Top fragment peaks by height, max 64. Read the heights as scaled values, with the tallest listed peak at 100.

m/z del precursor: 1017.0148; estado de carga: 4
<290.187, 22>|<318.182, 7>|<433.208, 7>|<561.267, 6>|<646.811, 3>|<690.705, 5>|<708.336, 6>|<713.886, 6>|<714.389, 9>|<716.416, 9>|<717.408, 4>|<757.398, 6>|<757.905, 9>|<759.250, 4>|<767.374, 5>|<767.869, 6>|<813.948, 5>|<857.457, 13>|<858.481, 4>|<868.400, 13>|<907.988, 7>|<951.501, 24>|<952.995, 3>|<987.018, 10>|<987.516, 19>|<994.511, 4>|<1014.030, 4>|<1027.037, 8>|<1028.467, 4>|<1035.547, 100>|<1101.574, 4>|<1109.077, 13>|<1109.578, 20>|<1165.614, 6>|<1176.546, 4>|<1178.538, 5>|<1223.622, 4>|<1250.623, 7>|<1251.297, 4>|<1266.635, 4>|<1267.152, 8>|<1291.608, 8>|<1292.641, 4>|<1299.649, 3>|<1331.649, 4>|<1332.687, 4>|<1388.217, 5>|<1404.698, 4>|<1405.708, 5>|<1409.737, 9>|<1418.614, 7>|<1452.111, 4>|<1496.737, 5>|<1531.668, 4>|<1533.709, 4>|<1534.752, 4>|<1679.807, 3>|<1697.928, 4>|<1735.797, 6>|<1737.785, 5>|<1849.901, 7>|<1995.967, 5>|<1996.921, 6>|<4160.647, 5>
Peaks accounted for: 716.42 [y6] | 713.89 [y11++] | 757.40 [y12++ +S] | 813.95 [y13++ +L] | 857.46 [y14++ +S] | 907.99 [y15++ +T] | 951.50 [y16++ +S] | 987.02 [y17++ +A] | 1035.55 [y18++ +P] | 690.71 [y18+++] | 1109.08 [y19++ +F] | 1165.61 [y20++ +L] | 1266.64 [y22++ +SD] | 318.18 [b2 +(+57.02)-LF] | 433.21 [b3 +D] | 561.27 [b4 +Q] | 708.34 [b5 +F] | 1178.54 [b9] | 1291.61 [b10 +L] | 1404.70 [b11 +L] | 767.37 [b12++ +E] | 1735.80 [b14 +SD] | 868.40 [b14++] | 1995.97 [b16 +LF] | 1176.55 [b20++] | 1409.74 [y11-NH3] | 1027.04 [y18-NH3++] | 290.19 [a2] | 714.39 [y11++ isotope] | 757.91 [y12++ isotope] | 767.87 [b12++ isotope] | 987.52 [y17++ isotope] | 1109.58 [y19++ isotope] | 1405.71 [b11 isotope]
Candidates, best first:
  (+57.02)-LFDQFFGEHLLESDLFPASTSLSPFYFRPPSFLR - 0.70
Neutral mass: 4064.030 Da

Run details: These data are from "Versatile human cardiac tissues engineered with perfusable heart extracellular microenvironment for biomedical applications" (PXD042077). Material from Sus scrofa domesticus was analysed. Experimental condition: material: decellularized heart extracellular matrix hydrogel. Digestion enzyme: trypsin. Measured on Q Exactive HF (HCD).